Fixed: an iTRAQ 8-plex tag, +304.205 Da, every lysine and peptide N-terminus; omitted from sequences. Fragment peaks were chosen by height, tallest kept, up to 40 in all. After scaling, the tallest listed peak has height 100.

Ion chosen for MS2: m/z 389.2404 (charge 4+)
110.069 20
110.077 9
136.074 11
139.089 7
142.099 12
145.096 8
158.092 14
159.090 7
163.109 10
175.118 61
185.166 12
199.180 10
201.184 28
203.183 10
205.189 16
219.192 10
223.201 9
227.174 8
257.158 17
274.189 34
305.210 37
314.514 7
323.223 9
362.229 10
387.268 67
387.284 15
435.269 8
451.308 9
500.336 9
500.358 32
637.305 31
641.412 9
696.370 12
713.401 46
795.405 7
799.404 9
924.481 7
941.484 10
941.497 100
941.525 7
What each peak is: y1 = 175.118, y2 = 274.189, y3 = 387.268, y4 = 500.358, b3 = 713.401, b5 = 941.497, b5^3 = 314.514, y1-NH3 = 158.092, y2-NH3 = 257.158, b3-NH3 = 696.370, b5-NH3 = 924.481, internal-IL-CO = 199.180, internal-IL = 227.174, imm. H = 110.069
Leading candidate: HRDIDILIVR
Reliability: 99%
Calculated mass: 1552.9356 Da
Backbone bonds with an ion: 6 of 9
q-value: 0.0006
Protein match: Isocitrate dehydrogenase [NAD] subunit, mitochondrial (IDH3G, A0ABI7VT04)
Protein positions: 156-165
Stretches of unproven order: H1-D3, I4-D5

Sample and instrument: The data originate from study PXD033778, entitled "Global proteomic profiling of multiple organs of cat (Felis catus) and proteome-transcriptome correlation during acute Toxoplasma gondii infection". Sample species: Felis catus. The sample: time: 7 days post-infection. Protein digestion was performed with trypsin. Acquired on TripleTOF 5600.